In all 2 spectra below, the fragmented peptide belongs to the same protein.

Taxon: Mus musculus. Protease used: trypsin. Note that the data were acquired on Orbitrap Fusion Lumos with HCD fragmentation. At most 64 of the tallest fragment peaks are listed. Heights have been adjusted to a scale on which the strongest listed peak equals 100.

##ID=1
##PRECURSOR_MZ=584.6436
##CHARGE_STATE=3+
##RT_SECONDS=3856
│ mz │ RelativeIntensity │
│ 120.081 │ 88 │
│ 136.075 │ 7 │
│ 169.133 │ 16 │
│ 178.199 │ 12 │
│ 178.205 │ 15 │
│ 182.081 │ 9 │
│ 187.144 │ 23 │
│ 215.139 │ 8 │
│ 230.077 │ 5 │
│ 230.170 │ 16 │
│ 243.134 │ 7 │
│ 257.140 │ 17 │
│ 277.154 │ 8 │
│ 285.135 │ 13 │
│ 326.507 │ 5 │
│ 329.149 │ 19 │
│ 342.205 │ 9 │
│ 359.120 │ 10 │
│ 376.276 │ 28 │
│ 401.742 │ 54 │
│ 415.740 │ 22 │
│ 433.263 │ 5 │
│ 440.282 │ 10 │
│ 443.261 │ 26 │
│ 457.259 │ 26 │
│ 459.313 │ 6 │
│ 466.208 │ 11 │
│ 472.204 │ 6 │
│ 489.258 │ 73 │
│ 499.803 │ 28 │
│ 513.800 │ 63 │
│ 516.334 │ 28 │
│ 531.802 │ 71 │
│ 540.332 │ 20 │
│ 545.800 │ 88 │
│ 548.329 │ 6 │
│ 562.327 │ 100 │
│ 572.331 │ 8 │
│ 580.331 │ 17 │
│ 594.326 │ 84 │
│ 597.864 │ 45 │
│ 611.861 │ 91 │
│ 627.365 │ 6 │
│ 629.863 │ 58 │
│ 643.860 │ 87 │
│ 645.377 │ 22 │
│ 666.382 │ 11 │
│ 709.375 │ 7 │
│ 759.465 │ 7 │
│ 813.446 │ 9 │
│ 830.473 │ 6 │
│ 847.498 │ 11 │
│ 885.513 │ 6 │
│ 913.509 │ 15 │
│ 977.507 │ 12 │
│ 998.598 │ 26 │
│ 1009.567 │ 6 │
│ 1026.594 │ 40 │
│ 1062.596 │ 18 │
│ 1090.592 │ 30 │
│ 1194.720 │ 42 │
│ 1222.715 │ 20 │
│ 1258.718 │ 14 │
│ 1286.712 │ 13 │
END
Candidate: (tmt)-ARPEFM(ox)LPVHFY [confident]
Ion assignments: 545.800 is b7++ | 120.081 is immonium F | 643.860 is b9++ | 594.326 is b8++ | 489.258 is b6++ | 1026.594 is b7-CH4SO | 1090.592 is b7 | 415.740 is b5++ | 1222.715 is b9-CH4SO | 329.149 is y2 | 1062.596 is a7 | 230.170 is tag ion | 913.509 is b6-CH4SO | 1258.718 is a9 | 1286.712 is b9 | 977.507 is b6 | 666.382 is b4-NH3 | 466.208 is y3 | 440.282 is b2-NH3 | 813.446 is b5-NH3 | 182.081 is y1 | 342.205 is b4++ | 136.075 is immonium Y | 830.473 is b5

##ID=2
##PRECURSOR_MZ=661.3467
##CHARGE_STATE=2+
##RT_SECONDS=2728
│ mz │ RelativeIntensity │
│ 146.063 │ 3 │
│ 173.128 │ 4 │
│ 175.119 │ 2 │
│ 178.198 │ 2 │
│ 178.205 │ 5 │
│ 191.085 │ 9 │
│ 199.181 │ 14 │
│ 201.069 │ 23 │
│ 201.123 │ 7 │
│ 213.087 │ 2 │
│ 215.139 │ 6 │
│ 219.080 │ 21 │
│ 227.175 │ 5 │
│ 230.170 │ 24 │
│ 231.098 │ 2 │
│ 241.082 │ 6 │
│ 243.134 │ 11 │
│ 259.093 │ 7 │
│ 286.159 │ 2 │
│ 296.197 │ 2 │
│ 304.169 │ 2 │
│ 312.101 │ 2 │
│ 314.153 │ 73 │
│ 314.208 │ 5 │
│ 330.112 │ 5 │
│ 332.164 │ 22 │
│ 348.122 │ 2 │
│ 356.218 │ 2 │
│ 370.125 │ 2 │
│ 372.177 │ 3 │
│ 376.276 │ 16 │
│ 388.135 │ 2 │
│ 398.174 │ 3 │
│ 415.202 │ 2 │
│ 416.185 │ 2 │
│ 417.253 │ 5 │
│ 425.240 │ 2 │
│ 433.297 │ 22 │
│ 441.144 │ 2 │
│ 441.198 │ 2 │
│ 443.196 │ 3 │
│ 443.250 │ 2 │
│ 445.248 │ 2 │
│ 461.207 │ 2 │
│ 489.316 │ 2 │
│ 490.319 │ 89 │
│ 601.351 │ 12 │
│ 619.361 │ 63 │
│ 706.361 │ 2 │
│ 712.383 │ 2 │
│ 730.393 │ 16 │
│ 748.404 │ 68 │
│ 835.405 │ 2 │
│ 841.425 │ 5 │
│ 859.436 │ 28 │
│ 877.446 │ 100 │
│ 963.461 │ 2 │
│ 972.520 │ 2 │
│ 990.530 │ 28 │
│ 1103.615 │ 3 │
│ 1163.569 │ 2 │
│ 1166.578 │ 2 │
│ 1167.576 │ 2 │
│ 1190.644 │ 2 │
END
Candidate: MSLIEEEGGK(tmt) [confident]
Ion assignments: 877.446 is y6 | 490.319 is y3 | 314.153 is b3-H2O | 748.404 is y5 | 619.361 is y4 | 990.530 is y7 | 859.436 is y6-H2O | 230.170 is tag ion | 201.069 is b2-H2O | 433.297 is y2 | 332.164 is b3 | 219.080 is b2 | 730.393 is y5-H2O | 376.276 is y1 | 199.181 is int LI-CO | 601.351 is y4-H2O | 243.134 is int IE | 191.085 is a2 | 259.093 is int EE | 201.123 is int SL | 241.082 is int EE-H2O | 215.139 is int IE-CO | 417.253 is a4 | 227.175 is int LI | 314.208 is int SLI | 173.128 is int SL-CO | 372.177 is int IEE | 1103.615 is y8 | 231.098 is int EE-CO | 370.125 is int EEE-H2O | 443.250 is int SLIE | 356.218 is int LIE | 388.135 is int EEE | 1190.644 is y9 | 296.197 is int SLI-H2O | 972.520 is y7-H2O | 445.248 is b4 | 304.169 is a3

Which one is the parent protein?
Glycogen phosphorylase, liver form (Pygl, Q9ET01).

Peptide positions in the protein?
ARPEFMLPVHFY (193-204), MSLIEEEGGK (429-438).

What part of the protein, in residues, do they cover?
22 of 850 residues, which is 3%.